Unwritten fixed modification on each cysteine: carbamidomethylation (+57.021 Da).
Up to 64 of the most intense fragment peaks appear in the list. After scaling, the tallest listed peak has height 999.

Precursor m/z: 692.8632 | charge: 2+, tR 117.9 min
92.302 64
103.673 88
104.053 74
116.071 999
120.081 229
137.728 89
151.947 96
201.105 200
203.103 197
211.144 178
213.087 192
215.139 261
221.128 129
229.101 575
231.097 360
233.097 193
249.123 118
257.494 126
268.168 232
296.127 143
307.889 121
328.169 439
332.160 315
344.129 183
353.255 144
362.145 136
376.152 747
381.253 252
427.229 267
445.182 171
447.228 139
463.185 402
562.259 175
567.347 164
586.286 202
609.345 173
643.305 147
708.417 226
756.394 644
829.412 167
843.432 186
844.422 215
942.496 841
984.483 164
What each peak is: y1 +P 116.071, y2 +V 215.139, b4 447.228, b5 +D 562.259, b8 +PIG 829.412, b9 +L 942.496, y3-H2O 328.169, PIG internal 268.168, PYD internal 376.152, PIGL internal 381.253, SPYD internal 463.185, PYDPI internal 586.286, PIGLPM internal 609.345, imm(M) 104.053
Proposed peptides:
* VSPYDPIGLPMVP (very high)
Chemical formula: C65H101N13O18S
Calculated mass: 1383.7108 Da
Matched intensity: 46%
Cleavages seen: 6 of 12
Source protein: Serine/threonine-protein kinase VRK3 (VRK3, Q8IV63)
Neutral mass: 1383.712 Da
Stretches of unproven order: V1-Y4, P6-G8, P10-M11

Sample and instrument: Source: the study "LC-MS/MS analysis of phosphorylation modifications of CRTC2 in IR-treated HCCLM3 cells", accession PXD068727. Biological source: Homo sapiens. Experimental condition: strain: HCCLM3; material: cells; treatment: ionizing irradiation; extract: CRTC2 pull-down, tryptic digest. Cleavage enzyme: trypsin. Instrument: Orbitrap Eclipse, HCD.